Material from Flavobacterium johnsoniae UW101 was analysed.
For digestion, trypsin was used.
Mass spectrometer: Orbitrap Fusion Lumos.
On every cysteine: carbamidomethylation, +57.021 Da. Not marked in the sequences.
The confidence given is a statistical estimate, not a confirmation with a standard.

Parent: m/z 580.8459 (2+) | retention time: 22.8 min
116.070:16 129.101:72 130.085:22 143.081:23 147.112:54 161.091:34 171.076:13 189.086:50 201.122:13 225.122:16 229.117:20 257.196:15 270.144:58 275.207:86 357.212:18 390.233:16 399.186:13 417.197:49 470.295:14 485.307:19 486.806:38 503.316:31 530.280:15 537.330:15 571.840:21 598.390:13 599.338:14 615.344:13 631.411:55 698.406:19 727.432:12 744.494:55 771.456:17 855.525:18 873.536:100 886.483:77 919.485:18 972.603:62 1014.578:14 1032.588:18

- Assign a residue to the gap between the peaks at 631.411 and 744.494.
  The gap amounts to 113.083; the matching residue is leucine or isoleucine (L/I) at residue mass 113.084.

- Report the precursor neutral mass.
  (m/z − 1.00728) × 2 = 1159.677 Da.

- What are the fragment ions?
  147.112: y1+ +K
275.207: y2+ +K
390.233: y3+ +D
503.316: y4+ +L
631.411: y5+ +K
744.494: y6+ +I
873.536: y7+ +E
972.603: y8+ +V
486.806: y8++
537.330: y9++ +T
189.086: b2+ +ST
417.197: b4+ +VE
530.280: b5+ +I
771.456: b7+ +KL
886.483: b8+ +D
1014.578: b9+ +K
129.101: y1-H2O+
130.085: y1-NH3+
257.196: y2-H2O+
485.307: y4-H2O+
855.525: y7-H2O+
171.076: b2-H2O+
270.144: b3-H2O+
399.186: b4-H2O+
161.091: a2+
571.840: precursor-H2O++
201.122: int TV
229.117: int VE
357.212: int KLD
470.295: int VEIK

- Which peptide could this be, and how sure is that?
  STVEIKLDKK (high, 99%)

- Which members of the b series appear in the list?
  b2, b4, b5, b7, b8 and b9.

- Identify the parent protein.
  TonB-dependent receptor (Fjoh_4785, A5FAJ0), residues 129 to 138.

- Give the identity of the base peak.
  m/z: 873.536 | Ion: y7+ | Description: the last 7 residues (EIKLDKK), charge 1+